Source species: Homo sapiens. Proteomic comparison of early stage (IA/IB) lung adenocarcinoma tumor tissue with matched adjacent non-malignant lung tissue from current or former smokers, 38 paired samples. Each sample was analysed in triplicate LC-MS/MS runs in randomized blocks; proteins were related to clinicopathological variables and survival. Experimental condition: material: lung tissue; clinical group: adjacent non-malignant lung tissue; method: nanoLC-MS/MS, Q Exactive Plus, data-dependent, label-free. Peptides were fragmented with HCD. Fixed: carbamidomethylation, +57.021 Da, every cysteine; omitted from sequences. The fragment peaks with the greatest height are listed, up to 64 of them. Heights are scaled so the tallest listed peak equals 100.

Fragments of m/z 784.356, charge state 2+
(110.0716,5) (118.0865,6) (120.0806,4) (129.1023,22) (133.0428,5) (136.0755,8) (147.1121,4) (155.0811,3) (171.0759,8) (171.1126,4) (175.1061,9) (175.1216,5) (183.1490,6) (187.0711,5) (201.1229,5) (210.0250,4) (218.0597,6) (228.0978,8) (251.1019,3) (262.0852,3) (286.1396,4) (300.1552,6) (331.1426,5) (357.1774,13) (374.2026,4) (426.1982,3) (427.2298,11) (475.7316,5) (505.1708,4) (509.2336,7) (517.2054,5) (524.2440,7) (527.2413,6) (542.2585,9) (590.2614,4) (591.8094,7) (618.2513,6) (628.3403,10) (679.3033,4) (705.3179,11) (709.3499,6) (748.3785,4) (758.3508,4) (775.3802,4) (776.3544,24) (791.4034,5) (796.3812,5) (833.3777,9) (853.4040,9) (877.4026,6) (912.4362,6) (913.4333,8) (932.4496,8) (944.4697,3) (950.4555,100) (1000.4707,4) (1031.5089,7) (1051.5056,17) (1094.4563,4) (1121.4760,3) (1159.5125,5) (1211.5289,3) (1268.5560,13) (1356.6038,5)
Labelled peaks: y10 (950.4555), y11 (1051.5056), b4 (357.1774), y13 (1268.5560), internal PGSGK (427.2298), y9 (853.4040), internal PGSGKD (542.2585), y2 (175.1061), immonium Y (136.0755), y10-H2O (932.4496), b3 (300.1552), y7 (709.3499), b6 (618.2513), internal GC (218.0597), y1 (118.0865), y8 (796.3812), b2 (187.0711), immonium C(cam) (133.0428), b12 (1159.5125), b5 (517.2054), y10 2+ (475.7316), internal IGC (331.1426), internal IG (171.1126), internal DIG (286.1396), a6 (590.2614), internal PG (155.0811), y12 (1211.5289), internal CT (262.0852)
Top hit: ADIGCTPGSGKDYAGV
Posterior probability: 0.99
Mods: only the fixed ones
Formula: C65H102N18O25S
Backbone bonds with an ion: 11 of 15
Taxon: Homo sapiens
Order not fixed by the main ion series: A1-D2, G10-D12, Y13-A14